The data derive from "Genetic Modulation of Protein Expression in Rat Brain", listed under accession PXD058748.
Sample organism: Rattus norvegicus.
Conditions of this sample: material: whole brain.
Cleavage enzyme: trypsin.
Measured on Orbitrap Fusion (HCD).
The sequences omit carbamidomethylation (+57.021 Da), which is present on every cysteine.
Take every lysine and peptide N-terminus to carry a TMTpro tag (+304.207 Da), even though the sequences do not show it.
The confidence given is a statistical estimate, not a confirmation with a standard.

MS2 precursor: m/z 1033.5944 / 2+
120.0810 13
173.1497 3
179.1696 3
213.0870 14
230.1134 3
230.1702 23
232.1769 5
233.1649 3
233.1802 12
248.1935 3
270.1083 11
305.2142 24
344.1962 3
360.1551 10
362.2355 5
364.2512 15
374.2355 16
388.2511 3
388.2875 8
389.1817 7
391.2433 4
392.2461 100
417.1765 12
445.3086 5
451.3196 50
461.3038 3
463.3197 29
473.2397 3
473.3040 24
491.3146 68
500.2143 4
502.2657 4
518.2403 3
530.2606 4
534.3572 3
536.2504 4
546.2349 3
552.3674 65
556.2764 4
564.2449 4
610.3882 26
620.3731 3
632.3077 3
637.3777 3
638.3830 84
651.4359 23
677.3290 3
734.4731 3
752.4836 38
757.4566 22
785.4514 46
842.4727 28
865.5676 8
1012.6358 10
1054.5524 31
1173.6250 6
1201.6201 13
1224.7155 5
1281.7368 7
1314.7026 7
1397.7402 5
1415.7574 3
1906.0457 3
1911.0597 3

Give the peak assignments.
120.0810 -> imm(F); 213.0870 -> PD internal; 270.1083 -> GPD internal; 305.2142 -> intact tag; 360.1551 -> PDF internal; 364.2512 -> a1+; 392.2461 -> b1+; 417.1765 -> FGPD internal; 451.3196 -> y1+; 463.3197 -> a2+; 473.2397 -> PDFI internal; 473.3040 -> b2-H2O+; 491.3146 -> b2+; 534.3572 -> y2-H2O+; 552.3674 -> y2+; 610.3882 -> a3+; 620.3731 -> b3-H2O+; 638.3830 -> b3+; 651.4359 -> y3+; 734.4731 -> y4-H2O+; 752.4836 -> y4+; 757.4566 -> a4+; 785.4514 -> b4+; 842.4727 -> b5+; 865.5676 -> y5+; 1012.6358 -> y6+; 1054.5524 -> b7+; 1173.6250 -> a8+; 1201.6201 -> b8+; 1224.7155 -> y8+; 1281.7368 -> y9+; 1314.7026 -> b9+; 1397.7402 -> b10-H2O+; 1415.7574 -> b10+

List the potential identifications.
  SVFFGPDFITVTK: 99%